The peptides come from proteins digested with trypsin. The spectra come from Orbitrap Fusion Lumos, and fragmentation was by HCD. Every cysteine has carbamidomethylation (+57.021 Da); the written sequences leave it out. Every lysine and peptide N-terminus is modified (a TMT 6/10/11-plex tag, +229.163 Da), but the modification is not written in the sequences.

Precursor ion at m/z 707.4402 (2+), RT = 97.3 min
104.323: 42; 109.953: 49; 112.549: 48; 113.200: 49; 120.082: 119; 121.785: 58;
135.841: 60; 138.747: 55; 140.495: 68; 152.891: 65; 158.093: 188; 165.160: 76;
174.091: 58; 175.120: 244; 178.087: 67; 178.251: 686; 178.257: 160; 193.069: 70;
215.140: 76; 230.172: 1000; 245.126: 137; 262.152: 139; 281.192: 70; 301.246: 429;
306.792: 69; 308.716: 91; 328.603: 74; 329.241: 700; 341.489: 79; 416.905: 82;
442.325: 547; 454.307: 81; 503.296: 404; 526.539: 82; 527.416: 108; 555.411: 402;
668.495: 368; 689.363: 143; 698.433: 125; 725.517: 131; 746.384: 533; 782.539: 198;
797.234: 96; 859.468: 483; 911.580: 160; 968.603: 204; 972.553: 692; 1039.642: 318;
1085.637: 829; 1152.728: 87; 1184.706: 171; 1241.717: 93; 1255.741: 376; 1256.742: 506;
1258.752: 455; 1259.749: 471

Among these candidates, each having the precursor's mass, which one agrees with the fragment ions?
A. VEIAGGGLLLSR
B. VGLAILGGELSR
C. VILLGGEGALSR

C: VILLGGEGALSR.

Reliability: 0.99
Fragment ions:
y1-17: 158.093
y1: 175.120
whole tag: 230.172
y2-17: 245.126
y2: 262.152
a1: 301.246
b1: 329.241
b2: 442.325
y5: 503.296
a3: 527.416
b3: 555.411
b4: 668.495
y7: 689.363
prec-18(2+): 698.433
b5: 725.517
y8: 746.384
b6: 782.539
y9: 859.468
b7: 911.580
b8: 968.603
y10: 972.553
b9: 1039.642
y11: 1085.637
b10: 1152.728